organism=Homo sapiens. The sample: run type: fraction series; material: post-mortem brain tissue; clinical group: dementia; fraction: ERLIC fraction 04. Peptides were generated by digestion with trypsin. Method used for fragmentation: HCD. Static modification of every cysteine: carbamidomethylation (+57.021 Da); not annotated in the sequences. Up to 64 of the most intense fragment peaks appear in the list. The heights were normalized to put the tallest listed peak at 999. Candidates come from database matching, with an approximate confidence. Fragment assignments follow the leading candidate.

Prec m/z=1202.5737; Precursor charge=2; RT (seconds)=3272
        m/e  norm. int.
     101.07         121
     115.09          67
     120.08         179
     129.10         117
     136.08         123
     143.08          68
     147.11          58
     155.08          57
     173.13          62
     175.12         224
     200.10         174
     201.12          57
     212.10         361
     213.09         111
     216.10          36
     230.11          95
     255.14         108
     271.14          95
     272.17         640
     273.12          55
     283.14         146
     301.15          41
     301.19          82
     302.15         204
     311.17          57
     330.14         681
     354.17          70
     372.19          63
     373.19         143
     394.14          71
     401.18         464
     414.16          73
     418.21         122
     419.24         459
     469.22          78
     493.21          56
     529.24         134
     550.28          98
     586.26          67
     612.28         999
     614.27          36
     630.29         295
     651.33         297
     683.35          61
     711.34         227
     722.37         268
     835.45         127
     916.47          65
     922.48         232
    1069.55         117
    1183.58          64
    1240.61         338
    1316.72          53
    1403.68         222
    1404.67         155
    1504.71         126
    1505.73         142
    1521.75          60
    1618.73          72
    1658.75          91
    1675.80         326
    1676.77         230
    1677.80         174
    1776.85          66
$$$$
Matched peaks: 101.07 = imm Q; 115.09 = int. AA-CO; 120.08 = imm F; 136.08 = imm Y; 143.08 = int. AA; 173.13 = int. TV-CO; 175.12 = y1; 200.10 = int. AQ; 201.12 = int. TV; 212.10 = int. QT-H2O; 216.10 = int. NT; 230.11 = int. QT; 255.14 = y2-NH3; 271.14 = int. AAQ; 272.17 = y2; 273.12 = int. GNT; 302.15 = a3; 330.14 = b3; 372.19 = int. AAQT; 373.19 = a4; 401.18 = b4; 418.21 = int. FAAQ; 419.24 = y3; 529.24 = b5; 550.28 = y4; 612.28 = b6-H2O; 630.29 = b6; 651.33 = y5; 711.34 = b7-H2O; 722.37 = y6; 835.45 = y7; 922.48 = y8; 1069.55 = y9; 1183.58 = y10; 1240.61 = y11; 1403.68 = y12; 1504.71 = y13; 1658.75 = y15-NH3; 1675.80 = y15
Interpretation: [Gln->pyro-Glu]-QFAAQTVGNTYGNFSLATMFPR
Confidence in the match: 0.99
Modifications: cyclisation to pyroglutamate on the N-terminus
Molecular formula: C109H158N28O32S
Mass error: +0.4 ppm
Intensity explained: 80%
Bonds covered: 18 of 21
Taxon: Homo sapiens
Measured neutral mass: 2403.133 Da